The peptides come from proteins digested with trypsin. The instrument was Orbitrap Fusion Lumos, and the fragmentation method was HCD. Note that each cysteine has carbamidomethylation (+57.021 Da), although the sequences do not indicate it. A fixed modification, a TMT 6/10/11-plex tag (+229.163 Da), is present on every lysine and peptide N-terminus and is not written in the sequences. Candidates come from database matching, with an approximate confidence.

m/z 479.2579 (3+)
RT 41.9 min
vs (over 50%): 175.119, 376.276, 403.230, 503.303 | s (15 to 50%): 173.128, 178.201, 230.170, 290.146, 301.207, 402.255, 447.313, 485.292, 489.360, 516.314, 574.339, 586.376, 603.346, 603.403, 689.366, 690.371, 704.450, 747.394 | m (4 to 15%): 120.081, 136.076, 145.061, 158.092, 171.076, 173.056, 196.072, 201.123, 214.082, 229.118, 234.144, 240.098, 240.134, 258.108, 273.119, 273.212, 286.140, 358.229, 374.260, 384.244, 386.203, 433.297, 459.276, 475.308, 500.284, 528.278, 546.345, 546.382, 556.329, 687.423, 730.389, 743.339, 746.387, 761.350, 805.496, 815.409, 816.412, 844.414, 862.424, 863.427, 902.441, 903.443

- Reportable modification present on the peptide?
  Negative.

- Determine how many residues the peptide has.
  Residue count: 12.

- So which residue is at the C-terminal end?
  Arginine (R).

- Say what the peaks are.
  175.119 -> y1; 290.146 -> y2; 403.230 -> y3; 516.314 -> y4; 603.346 -> y5; 690.371 -> y6; 747.394 -> y7; 862.424 -> y8; 301.207 -> b1; 402.255 -> b2; 503.303 -> b3; 574.339 -> b4; 689.366 -> b5; 746.387 -> b6; 158.092 -> y1-NH3; 273.119 -> y2-NH3; 386.203 -> y3-NH3; 844.414 -> y8-H2O; 384.244 -> b2-H2O; 485.292 -> b3-H2O; 556.329 -> b4-H2O; 815.409 -> b7-H2O; 902.441 -> b8-H2O; 273.212 -> a1; 374.260 -> a2; 475.308 -> a3; 546.345 -> a4; 145.061 -> internal GS; 173.056 -> internal DG; 173.128 -> internal SI-CO; 201.123 -> internal SI; 229.118 -> internal LD; 230.170 -> whole tag; 903.443 -> b8-H2O iso1

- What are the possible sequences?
    ATTADGSSILDR, 0.99

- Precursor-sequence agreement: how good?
  With a calculated m/z of 479.2579, the error comes to +0.1 ppm.